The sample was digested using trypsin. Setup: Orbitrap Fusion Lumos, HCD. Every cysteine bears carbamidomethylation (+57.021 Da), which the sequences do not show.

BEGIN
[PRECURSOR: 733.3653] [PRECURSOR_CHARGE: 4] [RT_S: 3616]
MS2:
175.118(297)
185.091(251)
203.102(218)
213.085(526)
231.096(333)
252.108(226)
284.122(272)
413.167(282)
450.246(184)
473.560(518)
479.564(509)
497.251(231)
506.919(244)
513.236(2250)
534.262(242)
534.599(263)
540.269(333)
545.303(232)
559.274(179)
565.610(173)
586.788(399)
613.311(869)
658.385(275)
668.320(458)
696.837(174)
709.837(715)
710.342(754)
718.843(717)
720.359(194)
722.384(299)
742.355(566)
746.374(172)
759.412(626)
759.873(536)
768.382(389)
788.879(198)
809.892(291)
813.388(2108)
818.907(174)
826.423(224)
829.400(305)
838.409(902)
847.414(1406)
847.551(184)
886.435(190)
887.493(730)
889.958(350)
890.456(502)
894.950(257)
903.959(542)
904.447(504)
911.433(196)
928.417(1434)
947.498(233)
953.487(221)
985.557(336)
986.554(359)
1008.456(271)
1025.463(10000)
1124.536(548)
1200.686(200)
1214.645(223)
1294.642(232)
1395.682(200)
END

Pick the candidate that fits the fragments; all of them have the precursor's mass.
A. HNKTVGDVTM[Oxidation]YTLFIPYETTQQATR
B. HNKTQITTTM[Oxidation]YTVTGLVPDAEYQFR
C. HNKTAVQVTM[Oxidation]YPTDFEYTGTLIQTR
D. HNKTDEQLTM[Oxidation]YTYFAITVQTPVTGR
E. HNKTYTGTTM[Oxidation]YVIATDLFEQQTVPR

B
The b and y ions that match come to 2 for A, 22 for B, 2 for C, 3 for D and 4 for E.

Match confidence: high
Explained peaks:
y1: 175.118
y3: 450.246
y4: 613.311
y5: 742.355
y6: 813.388
y7: 928.417
y8: 1025.463
y8^2: 513.236
y9: 1124.536
y11: 1294.642
y12: 1395.682
b2: 252.108
b6: 722.384
b10^2: 586.788
b11^2: 668.320
b12^2: 718.843
b12^3: 479.564
b13^2: 768.382
b14^2: 818.907
b15^2: 847.414
b16^2: 903.959
b17^2: 953.487
y8-NH3: 1008.456
b12-H2O^2: 709.837
b12-NH3^2: 710.342
b13-NH3^2: 759.873
b14-H2O^2: 809.892
b15-H2O^2: 838.409
b16-H2O^2: 894.950
internal PD-CO: 185.091
internal TT: 203.102
internal PD: 213.085
internal PDA: 284.122
internal PDAE: 413.167